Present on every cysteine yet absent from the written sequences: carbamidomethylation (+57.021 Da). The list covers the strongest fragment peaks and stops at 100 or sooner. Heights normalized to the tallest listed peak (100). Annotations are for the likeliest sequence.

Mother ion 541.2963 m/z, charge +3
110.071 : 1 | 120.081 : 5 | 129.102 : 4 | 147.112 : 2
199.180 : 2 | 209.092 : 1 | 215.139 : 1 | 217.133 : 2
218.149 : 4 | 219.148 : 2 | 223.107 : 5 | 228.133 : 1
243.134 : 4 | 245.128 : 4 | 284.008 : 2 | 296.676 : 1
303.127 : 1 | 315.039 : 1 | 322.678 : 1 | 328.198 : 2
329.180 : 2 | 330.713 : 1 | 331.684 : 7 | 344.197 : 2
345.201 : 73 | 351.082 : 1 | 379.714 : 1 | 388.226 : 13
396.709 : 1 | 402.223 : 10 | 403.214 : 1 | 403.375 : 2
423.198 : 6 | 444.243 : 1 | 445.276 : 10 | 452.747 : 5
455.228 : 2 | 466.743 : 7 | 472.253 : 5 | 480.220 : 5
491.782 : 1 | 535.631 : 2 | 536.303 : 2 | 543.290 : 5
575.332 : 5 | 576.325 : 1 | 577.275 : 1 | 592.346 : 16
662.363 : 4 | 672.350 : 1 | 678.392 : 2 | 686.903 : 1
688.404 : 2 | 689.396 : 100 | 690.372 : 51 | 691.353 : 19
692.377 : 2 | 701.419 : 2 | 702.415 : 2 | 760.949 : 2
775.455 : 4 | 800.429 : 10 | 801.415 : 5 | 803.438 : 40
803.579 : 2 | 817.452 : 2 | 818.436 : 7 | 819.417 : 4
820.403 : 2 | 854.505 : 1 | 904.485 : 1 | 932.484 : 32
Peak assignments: 147.112 y1, 218.149 y2, 445.276 y4, 592.346 y5, 296.676 y5^2, 689.396 y6, 345.201 y6^2, 818.436 y7, 423.198 b4, 480.220 b5, 577.275 b6, 803.438 b8, 402.223 b8^2, 932.484 b9, 466.743 b9^2, 129.102 y1-H2O, 328.198 y3-H2O, 329.180 y3-NH3, 800.429 y7-H2O, 801.415 y7-NH3, 672.350 b7-H2O, 904.485 a9, 215.139 internal LE-CO, 217.133 internal PF-CO, 228.133 internal VQ, 243.134 internal LE, 245.128 internal PF, 344.197 internal PFV, 472.253 internal PFVQ, 543.290 internal PFVQA, 110.071 immonium H, 120.081 immonium F
ID: DGIHGPLLEPFVQAK picked at isotope +1
Certainty: 0.90
Modifications: none | Theoretical neutral mass: 1619.8671 Da | Intensity explained: 69% | Bonds covered: 9 of 14 | Protein match: Non-receptor tyrosine-protein kinase TYK2 (TYK2, P29597) | Protein's organism: Homo sapiens | Neutral mass: 1620.867 Da (M+1 peak) | Residues whose order the peaks leave open: D1-H4, V12-Q13

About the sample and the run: The material is from Homo sapiens. Digest: trypsin. These are HCD spectra.